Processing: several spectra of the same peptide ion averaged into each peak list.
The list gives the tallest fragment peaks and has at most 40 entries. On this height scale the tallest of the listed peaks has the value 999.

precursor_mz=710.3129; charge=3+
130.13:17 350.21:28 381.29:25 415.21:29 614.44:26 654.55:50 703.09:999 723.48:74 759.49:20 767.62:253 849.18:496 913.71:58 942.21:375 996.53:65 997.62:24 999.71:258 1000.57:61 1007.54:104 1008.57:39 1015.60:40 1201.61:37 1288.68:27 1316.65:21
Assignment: MDGEYEPSGRPLDGTDYAR
How sure: 90%
Chemical formula: C89H133N25O34S
Calculated mass: 2127.9167 Da
Residues whose order the peaks leave open: S8-R10, P11-R19
Matched peaks:
415.21,b4-18
654.55,y12(2+)
703.09,y13(2+)
767.62,y14(2+)
849.18,y15(2+)
913.71,y16(2+)
942.21,y17(2+)
999.71,y18(2+)
1007.54,y9
1008.57,y9 M+1
1201.61,b11-18

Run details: The origin of the sample is Zea mays. For these spectra the fragmentation method was HCD. Low-resolution MS/MS; allow 0.5 m/z on fragment masses.